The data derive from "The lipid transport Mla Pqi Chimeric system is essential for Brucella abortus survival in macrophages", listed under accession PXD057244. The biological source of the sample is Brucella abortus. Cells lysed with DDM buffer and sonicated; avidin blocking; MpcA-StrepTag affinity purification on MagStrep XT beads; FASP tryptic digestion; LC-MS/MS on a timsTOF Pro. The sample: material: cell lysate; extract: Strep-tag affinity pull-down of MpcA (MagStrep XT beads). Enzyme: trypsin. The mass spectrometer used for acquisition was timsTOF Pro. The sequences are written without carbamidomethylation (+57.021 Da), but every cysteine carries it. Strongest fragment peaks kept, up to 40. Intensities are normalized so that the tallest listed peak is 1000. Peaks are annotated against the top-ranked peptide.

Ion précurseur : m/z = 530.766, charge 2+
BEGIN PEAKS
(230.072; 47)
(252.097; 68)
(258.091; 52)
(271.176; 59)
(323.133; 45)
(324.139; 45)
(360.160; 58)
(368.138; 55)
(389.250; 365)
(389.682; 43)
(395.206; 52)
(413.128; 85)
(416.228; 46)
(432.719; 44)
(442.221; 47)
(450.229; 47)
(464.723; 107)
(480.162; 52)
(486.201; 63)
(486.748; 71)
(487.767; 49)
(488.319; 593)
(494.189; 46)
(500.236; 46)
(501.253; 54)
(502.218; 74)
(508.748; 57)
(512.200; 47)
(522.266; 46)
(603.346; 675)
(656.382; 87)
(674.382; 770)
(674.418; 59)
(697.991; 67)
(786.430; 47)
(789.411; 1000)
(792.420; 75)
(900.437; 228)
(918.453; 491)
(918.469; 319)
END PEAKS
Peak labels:
- 271.176: y2-NH3
- 389.250: y3
- 395.206: y7++
- 488.319: y4
- 603.346: y5
- 674.382: y6
- 789.411: y7
- 900.437: y8-H2O
- 918.453: y8
First choice: AAEDADVTLR, 99%
Formula: C43H73N13O18; Share of listed intensity explained: 67%; Bonds covered: 6 of 9; Stretches of unproven order: T8-R10